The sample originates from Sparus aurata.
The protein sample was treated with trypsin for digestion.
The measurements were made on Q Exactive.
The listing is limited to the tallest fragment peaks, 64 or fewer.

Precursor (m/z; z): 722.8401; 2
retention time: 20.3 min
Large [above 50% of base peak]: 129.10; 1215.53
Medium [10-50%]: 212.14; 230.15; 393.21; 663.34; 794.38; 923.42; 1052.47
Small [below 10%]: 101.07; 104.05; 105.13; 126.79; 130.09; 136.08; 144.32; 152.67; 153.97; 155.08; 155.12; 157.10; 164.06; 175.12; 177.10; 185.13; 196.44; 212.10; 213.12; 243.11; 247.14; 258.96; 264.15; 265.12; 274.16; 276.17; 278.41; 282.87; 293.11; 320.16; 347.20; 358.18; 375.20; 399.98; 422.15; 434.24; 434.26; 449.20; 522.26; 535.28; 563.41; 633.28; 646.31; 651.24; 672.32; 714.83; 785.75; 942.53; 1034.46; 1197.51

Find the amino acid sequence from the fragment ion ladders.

Precursor: m/z 722.8401; charge: 2+; neutral mass: 1443.666 Da.

From the C-terminus, the y series, with water plus one proton (19.018) as its origin:
y1 175.12: +156.10 = R
y2 276.17: +101.05 = T
y3 347.20: +71.03 = A
y4 434.24: +87.04 = S
y5 535.28: +101.04 = T
y6 663.34: +128.06 = Q
y7 794.38: +131.04 = M
y8 923.42: +129.04 = E
y9 1052.47: +129.05 = E
y10 1215.53: +163.06 = Y
Last y ion to MH+: 229.14 = perhaps K + T (order unknown)

b ions: N-terminus first, starting mass one proton (1.007):
b2 230.15: +229.14 = perhaps K + T (order unknown)
b3 393.21: +163.06 = Y
b4 522.26: +129.05 = E

That gives <gap 229.14>YEEMQTSATR; these steps do not settle the rest.

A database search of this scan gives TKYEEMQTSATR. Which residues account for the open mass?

229.14 Da is TK, whose residues add up to 229.143.
The peptide's calculated mass is 1443.666 Da.

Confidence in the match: 0.99
Assigned peaks: imm(Q) = 101.07; imm(M) = 104.05; imm(Y) = 136.08; y1 = 175.12; b2-H2O = 212.14; b2-NH3 = 213.12; b2 = 230.15; int. YE-CO = 265.12; y2 = 276.17; int. YE = 293.11; y3 = 347.20; b3-H2O = 375.20; b3 = 393.21; int. YEE = 422.15; y4 = 434.24; b4 = 522.26; y5 = 535.28; b5-H2O = 633.28; y6-NH3 = 646.31; y6 = 663.34; y11^2 = 672.32; y7 = 794.38; y8 = 923.42; y9-H2O = 1034.46; y9 = 1052.47; y10-H2O = 1197.51; y10 = 1215.53